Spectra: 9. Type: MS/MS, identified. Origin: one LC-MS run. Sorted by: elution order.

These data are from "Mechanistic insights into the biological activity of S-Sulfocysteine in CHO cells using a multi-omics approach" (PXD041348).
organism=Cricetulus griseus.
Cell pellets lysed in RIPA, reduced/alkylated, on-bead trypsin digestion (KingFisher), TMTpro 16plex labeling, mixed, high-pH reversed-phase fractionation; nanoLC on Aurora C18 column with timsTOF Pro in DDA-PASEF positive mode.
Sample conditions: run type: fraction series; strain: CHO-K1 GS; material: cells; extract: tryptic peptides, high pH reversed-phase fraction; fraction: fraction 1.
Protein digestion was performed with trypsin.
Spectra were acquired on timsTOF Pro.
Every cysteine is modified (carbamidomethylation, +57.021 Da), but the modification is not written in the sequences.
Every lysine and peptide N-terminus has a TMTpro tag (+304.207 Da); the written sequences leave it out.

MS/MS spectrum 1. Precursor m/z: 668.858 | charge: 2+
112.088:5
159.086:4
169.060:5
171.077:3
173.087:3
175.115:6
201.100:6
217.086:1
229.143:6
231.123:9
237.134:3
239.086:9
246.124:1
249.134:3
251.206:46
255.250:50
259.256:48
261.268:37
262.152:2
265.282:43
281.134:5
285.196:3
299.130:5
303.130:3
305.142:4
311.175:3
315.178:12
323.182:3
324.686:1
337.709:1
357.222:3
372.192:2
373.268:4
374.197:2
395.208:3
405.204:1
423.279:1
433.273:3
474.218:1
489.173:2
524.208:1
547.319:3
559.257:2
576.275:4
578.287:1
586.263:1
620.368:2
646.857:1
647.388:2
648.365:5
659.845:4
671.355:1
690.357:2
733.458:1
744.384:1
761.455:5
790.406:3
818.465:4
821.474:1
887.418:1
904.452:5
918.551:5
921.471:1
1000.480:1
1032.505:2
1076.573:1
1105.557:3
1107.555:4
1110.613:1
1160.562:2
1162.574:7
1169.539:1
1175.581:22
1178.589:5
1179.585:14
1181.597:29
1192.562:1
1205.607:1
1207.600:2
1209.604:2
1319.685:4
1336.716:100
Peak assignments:
y(2) +SR: 262.152
y(5) +GQE: 576.275
y(7) +TL: 790.406
y(8) +N: 904.452
b(1) +Q: 433.273
b(2) +N: 547.319
b(3) +T: 648.365
b(4) +L: 761.455
b(5) +G: 818.465
y(6)-H2O: 671.355
y(8)-NH3: 887.418
a(3): 620.368
a(4): 733.458
parent: 1336.716
imm(R-NH3): 112.088
Match: QNTLGQESR
P(correct): 0.90
PTMs: only the fixed ones
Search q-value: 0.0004
Neutral mass: 1335.701 Da

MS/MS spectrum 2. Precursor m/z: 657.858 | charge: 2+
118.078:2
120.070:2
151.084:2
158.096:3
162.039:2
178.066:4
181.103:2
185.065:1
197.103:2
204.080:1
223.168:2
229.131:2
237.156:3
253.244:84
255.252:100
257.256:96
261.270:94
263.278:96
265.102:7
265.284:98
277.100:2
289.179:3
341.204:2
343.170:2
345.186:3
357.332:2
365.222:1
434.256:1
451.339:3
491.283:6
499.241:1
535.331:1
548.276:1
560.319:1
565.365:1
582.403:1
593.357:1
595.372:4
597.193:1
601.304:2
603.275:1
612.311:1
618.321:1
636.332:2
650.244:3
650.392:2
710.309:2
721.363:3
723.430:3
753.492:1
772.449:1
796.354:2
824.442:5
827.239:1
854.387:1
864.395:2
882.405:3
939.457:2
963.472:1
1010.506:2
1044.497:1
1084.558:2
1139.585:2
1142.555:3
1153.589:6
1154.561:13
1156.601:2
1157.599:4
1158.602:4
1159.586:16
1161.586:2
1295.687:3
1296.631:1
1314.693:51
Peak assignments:
y(3) +GSK: 595.372
y(6) +GGD: 824.442
y(7) +D: 939.457
b(2) +AD: 491.283
b(7): 864.395
Match: ADGGDGSK
P(correct): 0.90
PTMs: only the fixed ones
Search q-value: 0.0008
Organism: Cricetulus griseus
Neutral mass: 1313.701 Da

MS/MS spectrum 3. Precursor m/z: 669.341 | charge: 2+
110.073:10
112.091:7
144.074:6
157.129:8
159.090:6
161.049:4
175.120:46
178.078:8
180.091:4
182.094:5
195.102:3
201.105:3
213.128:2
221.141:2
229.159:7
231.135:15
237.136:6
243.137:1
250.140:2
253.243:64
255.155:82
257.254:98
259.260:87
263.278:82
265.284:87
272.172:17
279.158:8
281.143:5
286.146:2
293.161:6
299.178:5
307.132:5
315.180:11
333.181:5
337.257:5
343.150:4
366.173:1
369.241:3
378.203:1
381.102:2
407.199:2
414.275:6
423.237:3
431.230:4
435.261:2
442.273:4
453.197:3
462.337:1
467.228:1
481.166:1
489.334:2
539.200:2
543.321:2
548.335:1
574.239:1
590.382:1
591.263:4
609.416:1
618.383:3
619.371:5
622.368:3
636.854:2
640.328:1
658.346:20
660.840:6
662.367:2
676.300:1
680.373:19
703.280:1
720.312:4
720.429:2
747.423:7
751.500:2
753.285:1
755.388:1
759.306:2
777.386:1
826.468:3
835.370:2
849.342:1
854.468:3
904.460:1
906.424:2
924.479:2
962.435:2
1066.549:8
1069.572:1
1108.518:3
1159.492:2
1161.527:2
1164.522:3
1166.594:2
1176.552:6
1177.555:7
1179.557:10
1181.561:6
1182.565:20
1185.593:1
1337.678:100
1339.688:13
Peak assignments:
y(1) +R: 175.120
y(3) +QQ: 431.230
y(4) +C: 591.263
y(5) +E: 720.312
y(6) +E: 849.342
y(7) +L: 962.435
b(2) +AL: 489.334
b(3) +E: 618.383
b(4) +E: 747.423
y(2)-NH3: 286.146
y(4)-NH3: 574.239
y(5)-NH3: 703.280
a(3): 590.382
parent-NH3++: 660.840
parent: 1337.678
Match: ALEECQQR
P(correct): 0.90
PTMs: only the fixed ones
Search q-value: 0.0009
Neutral mass: 1336.667 Da

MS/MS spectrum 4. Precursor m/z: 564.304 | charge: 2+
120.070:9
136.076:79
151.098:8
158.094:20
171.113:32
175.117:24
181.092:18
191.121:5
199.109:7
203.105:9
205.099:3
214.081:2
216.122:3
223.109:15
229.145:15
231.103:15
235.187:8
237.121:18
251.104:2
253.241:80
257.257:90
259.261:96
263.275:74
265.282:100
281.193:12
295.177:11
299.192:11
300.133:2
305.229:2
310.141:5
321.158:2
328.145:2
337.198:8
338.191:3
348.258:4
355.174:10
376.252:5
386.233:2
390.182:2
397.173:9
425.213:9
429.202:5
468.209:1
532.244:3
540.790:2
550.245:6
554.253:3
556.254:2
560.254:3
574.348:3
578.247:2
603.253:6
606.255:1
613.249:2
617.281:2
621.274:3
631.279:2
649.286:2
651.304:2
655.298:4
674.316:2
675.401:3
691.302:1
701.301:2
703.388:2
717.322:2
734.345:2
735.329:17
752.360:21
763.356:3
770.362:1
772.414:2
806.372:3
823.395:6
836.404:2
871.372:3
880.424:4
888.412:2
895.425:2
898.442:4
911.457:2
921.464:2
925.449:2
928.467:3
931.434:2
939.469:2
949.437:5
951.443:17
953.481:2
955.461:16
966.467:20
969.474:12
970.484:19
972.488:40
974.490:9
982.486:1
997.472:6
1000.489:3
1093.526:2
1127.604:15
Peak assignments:
y(1) +R: 175.117
y(3) +SY: 425.213
y(4) +E: 554.253
y(5) +T: 655.298
y(6) +P: 752.360
b(1) +A: 376.252
b(3) +PT: 574.348
b(4) +E: 703.388
b(6) +SY: 953.481
y(1)-NH3: 158.094
y(2)-NH3: 321.158
y(6)-H2O: 734.345
y(6)-NH3: 735.329
b(5)-H2O: 772.414
a(1): 348.258
imm(Y): 136.076
Match: APTESYR
P(correct): 0.98
PTMs: only the fixed ones
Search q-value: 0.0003
Neutral mass: 1126.593 Da

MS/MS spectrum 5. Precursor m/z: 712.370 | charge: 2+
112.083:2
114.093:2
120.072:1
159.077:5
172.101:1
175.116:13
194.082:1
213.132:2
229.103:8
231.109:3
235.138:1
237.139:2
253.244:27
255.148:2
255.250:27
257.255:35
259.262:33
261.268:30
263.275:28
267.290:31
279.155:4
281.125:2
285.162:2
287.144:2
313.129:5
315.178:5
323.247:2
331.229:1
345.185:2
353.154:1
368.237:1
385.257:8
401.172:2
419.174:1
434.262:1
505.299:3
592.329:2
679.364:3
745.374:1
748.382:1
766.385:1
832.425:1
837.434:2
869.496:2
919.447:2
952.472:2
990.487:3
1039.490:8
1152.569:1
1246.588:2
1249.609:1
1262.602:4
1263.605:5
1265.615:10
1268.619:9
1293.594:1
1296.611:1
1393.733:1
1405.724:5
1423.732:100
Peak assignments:
y(1) +R: 175.116
y(3) +LP: 385.257
y(7): 745.374
y(8) +S: 832.425
y(9) +S: 919.447
y(10) +A: 990.487
b(1) +E: 434.262
b(2) +A: 505.299
b(3) +S: 592.329
b(4) +S: 679.364
b(5) +S: 766.385
b(6) +A: 837.434
b(8) +SD: 1039.490
b(9) +L: 1152.569
b(10) +P: 1249.609
y(2)-NH3: 255.148
b(5)-H2O: 748.382
parent: 1423.732
Match: EASSSASDLPR
P(correct): 0.90
PTMs: only the fixed ones
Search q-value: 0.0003
Neutral mass: 1422.725 Da

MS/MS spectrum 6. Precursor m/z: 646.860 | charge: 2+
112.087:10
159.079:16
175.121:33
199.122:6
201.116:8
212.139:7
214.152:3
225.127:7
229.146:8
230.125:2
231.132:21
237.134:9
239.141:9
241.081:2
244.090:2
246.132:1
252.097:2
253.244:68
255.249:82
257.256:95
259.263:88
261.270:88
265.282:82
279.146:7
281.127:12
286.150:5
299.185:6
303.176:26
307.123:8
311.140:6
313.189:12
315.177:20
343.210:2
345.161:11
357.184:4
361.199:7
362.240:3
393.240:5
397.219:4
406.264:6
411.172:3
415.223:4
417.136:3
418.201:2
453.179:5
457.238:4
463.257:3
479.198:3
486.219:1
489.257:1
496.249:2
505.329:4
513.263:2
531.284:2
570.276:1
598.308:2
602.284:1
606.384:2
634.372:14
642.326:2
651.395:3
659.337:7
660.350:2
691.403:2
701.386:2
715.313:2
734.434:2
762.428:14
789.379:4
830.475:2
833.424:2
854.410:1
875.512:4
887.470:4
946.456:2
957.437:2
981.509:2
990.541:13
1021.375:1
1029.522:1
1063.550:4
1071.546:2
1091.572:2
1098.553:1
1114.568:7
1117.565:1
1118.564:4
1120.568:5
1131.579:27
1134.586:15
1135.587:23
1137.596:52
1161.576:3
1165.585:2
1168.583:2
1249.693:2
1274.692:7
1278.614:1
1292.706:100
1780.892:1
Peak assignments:
y(1) +R: 175.121
y(2) +Q: 303.176
y(3) +D: 418.201
y(4) +L: 531.284
y(5) +Q: 659.337
y(7) +VE: 887.470
b(1) +T: 406.264
b(2) +V: 505.329
b(3) +E: 634.372
b(4) +Q: 762.428
b(5) +L: 875.512
b(6) +D: 990.541
y(2)-NH3: 286.150
y(5)-NH3: 642.326
a(3): 606.384
a(4): 734.434
parent: 1292.706
imm(R-NH3): 112.087
Match: TVEQLDQR
P(correct): 0.90
PTMs: only the fixed ones
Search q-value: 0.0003
Neutral mass: 1291.705 Da

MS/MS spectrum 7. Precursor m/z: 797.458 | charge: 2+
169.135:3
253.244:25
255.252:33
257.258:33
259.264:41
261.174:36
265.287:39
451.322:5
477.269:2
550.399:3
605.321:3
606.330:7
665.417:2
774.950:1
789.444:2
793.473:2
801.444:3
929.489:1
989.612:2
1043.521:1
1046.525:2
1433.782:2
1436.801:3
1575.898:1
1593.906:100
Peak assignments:
y(1) +K: 451.322
y(2) +V: 550.399
y(3) +D: 665.417
y(4) +Q: 793.473
y(6) +PV: 989.612
b(2) +GD: 477.269
b(3) +Q: 605.321
b(5) +PV: 801.444
b(6) +Q: 929.489
parent: 1593.906
Match: GDQPVQDVK
P(correct): 0.90
PTMs: only the fixed ones
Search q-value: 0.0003
Organism: Cricetulus griseus
Neutral mass: 1592.901 Da

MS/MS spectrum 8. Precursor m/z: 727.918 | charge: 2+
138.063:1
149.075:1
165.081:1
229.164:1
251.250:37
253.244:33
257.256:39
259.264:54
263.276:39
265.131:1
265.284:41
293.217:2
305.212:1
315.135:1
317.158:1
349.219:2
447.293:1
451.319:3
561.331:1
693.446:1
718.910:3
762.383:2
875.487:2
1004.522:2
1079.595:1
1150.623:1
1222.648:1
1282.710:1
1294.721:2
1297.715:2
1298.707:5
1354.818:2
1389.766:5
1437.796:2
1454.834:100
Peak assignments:
y(1) +K: 451.319
y(3) +LE: 693.446
y(7): 1079.595
b(2) +AA: 447.293
b(5) +GEE: 762.383
b(6) +L: 875.487
b(7) +E: 1004.522
parent-H2O++: 718.910
parent: 1454.834
whole tag: 305.212
Match: AAGEELEK
P(correct): 0.90
PTMs: only the fixed ones
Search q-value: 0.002
Neutral mass: 1453.821 Da

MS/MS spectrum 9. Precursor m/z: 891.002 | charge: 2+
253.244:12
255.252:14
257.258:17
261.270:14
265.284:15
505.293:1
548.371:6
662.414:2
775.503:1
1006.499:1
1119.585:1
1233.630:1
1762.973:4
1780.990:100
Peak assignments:
y(2) +PK: 548.371
y(3) +N: 662.414
y(4) +L: 775.503
b(2) +EA: 505.293
b(7): 1006.499
b(8) +L: 1119.585
b(9) +N: 1233.630
parent: 1780.990
Match: EAATAEELNPK
P(correct): 0.90
PTMs: only the fixed ones
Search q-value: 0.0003
Neutral mass: 1779.989 Da